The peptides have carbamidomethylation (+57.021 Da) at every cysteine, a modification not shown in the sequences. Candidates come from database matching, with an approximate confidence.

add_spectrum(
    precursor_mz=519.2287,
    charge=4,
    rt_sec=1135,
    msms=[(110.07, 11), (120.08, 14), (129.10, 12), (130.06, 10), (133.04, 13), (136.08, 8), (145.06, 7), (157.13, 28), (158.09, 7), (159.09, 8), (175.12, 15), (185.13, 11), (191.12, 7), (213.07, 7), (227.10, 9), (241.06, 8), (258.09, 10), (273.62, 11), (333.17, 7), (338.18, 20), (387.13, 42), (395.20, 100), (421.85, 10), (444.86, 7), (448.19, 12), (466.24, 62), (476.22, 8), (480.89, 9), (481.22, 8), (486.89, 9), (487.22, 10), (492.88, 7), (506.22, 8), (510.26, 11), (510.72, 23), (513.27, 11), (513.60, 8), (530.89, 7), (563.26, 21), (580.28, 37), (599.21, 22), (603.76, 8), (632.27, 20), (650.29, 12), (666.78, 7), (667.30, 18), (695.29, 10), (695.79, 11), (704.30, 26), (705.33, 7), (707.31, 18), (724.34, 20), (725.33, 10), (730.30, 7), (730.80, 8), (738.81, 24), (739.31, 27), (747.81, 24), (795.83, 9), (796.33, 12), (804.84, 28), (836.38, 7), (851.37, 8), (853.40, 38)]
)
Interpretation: CPEPDARHGWGSGSNAGYR (high, 99%)
Modifications: only the fixed ones | Chemical formula: C86H124N30O29S | Calculated monoisotopic mass: 2072.8871 Da | Precursor error: -0.7 ppm | Explained intensity: 67% | Backbone bonds with an ion: 13 of 18 | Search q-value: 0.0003 | Precursor neutral mass: 2072.886 Da | Order not fixed by the main ion series: C1-P2, P4-D5, A6-G9
Assignments:
175.12	y1
338.18	y2
395.20	y3
466.24	y4
580.28	y5
724.34	y7
563.26	y16+++
258.09	b2
387.13	b3
599.21	b5
510.72	b9++
603.76	b10++
632.27	b11++
421.85	b11+++
704.30	b13++
747.81	b14++
804.84	b15++
158.09	y1-NH3
650.29	y6-NH3
707.31	y7-NH3
851.37	y9-NH3
666.78	b12-H2O++
695.29	b13-H2O++
695.79	b13-NH3++
738.81	b14-H2O++
739.31	b14-NH3++
796.33	b15-NH3++
133.04	a1
145.06	internal GS
227.10	internal PE
110.07	immonium H
136.08	immonium Y
159.09	immonium W

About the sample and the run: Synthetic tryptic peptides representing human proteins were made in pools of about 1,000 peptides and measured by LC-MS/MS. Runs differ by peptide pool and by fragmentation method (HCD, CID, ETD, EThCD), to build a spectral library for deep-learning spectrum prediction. The instrument was Orbitrap Fusion ETD, and the fragmentation method was HCD. The sample consists of synthetic peptides.